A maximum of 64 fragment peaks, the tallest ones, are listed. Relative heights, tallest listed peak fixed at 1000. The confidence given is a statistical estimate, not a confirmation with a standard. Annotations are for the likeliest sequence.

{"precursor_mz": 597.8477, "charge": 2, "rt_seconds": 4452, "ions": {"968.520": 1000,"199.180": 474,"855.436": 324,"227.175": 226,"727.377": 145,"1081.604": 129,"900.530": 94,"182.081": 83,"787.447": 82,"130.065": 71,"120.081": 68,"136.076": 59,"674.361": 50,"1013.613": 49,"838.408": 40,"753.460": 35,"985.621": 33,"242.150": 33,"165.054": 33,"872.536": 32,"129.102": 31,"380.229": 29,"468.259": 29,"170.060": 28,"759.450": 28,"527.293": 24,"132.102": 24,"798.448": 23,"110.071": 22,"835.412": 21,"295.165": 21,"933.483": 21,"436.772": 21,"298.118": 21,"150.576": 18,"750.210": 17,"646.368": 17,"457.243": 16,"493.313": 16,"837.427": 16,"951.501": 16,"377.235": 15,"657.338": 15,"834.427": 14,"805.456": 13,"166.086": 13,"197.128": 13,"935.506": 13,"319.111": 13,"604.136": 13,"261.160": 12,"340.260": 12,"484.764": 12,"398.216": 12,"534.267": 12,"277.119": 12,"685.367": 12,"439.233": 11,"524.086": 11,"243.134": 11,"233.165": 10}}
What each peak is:
mz,ion
968.520,y7
199.180,a2
855.436,y6
227.175,b2
727.377,y5
1081.604,y8
900.530,b7
182.081,y1
120.081,immonium F
136.076,immonium Y
1013.613,b8
838.408,y6-NH3
753.460,b6
985.621,a8
242.150,LQ internal
872.536,a7
527.293,LQER internal
295.165,y2
837.427,y6-H2O
951.501,y7-NH3
377.235,b6++
261.160,FL internal
340.260,b3
484.764,y7++
233.165,FL-CO internal
Sequence: IILQERFLY - secure
Mods: none | Chemical formula: C58H91N13O14 | Monoisotopic mass: 1193.6808 Da | Precursor error: +0.0 ppm | Intensity explained: 79% | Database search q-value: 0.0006 | Measured neutral mass: 1193.681 Da | Residues the ladder does not order: E5-R6

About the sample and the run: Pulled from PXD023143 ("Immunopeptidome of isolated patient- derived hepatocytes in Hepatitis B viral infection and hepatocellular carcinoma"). The analysed material came from Homo sapiens. The sample: extract: HLA-I bound peptides (immunoprecipitation). Protease treatment was omitted before the peptides were measured. Which instrument and fragmentation? Orbitrap Fusion Lumos and HCD.